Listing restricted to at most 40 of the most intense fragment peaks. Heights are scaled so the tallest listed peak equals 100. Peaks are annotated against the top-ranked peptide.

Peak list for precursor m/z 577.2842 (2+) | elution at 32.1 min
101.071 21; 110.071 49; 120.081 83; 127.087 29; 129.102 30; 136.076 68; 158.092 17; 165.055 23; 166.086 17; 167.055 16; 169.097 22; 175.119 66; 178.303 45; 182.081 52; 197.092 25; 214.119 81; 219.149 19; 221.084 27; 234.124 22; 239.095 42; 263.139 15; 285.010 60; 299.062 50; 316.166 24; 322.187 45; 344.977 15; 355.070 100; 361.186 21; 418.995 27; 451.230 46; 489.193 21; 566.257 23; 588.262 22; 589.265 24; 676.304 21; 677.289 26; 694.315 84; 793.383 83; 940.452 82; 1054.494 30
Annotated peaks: y1 +R (175.12), y2 +F (322.19), y3 +E (451.23), y4 +D (566.26), y5 +Q (694.32), y6 +V (793.38), y7 +F (940.45), y8 +N (1054.49), b2 +VN (214.12), b3 +F (361.19), y1-NH3 (158.09), y5-H2O (676.30), y5-NH3 (677.29), b2-NH3 (197.09), immonium Q (101.07), immonium F (120.08)
Interpretation: VNFVQDEFR (prob. 99%)
Modified residues: none
Calculated monoisotopic mass: 1152.5564 Da
Precursor error: -2.2 ppm
Matched intensity: 48%
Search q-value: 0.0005
From protein: Uricase (O3P69_010338, A0AAW0TS19)
Protein positions: 246-254
Species: Scylla paramamosain
Precursor neutral mass: 1152.554 Da
Peptide ends: one end was not made by the enzyme
Order not shown by the fragments: none

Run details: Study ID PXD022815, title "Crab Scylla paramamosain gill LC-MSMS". The origin of the sample is Scylla paramamosain. Gill proteins extracted with 8 M urea and sonication, cleaned up, separated by SDS-PAGE in five fractions, in-gel trypsin digestion, fractions pooled; C18 nanoLC with 194 min gradient on Orbitrap Fusion Lumos, DDA HCD; MaxQuant LFQ. Digestion protease: trypsin. Note that the data were acquired on Orbitrap Fusion Lumos with HCD fragmentation.